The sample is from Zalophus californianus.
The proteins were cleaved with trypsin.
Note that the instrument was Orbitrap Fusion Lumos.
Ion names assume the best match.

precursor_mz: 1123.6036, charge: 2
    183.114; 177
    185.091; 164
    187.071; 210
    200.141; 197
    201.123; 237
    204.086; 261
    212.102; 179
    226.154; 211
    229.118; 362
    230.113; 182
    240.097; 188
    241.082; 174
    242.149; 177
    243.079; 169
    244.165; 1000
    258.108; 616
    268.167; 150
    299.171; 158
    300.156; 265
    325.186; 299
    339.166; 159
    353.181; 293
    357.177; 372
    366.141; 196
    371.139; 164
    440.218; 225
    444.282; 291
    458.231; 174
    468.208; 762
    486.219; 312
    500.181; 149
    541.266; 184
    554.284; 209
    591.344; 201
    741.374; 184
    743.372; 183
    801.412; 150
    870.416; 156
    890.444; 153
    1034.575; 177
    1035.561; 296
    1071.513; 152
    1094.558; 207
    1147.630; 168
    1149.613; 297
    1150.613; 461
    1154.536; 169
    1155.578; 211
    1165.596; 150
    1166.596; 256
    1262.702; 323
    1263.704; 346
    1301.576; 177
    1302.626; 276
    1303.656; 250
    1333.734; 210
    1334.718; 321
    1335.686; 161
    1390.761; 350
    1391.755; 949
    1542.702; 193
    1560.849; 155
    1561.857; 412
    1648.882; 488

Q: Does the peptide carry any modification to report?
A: No.

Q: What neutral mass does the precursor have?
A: From (m/z − 1.00728) × 2 we get 2245.193 Da.

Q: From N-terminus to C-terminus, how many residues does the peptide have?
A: Residue count: 22.

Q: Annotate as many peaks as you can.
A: 187.071 is b2, 226.154 is y2-18, 230.113 is a3, 240.097 is b3-18, 242.149 is int GAL, 244.165 is y2, 258.108 is b3, 299.171 is int GLGA, 300.156 is int ALD, 353.181 is b4-18, 357.177 is int GALD, 444.282 is y4, 468.208 is b5-18, 486.219 is b5, 591.344 is y5, 1034.575 is y9, 1149.613 is y10, 1262.702 is y11, 1263.704 is y11 isotope, 1333.734 is y12, 1390.761 is y13, 1560.849 is y15

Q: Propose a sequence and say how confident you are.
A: EGALDLSGLGAIDTTQLFSLPK
Match confidence: almost certain, 99%
Could also be: none found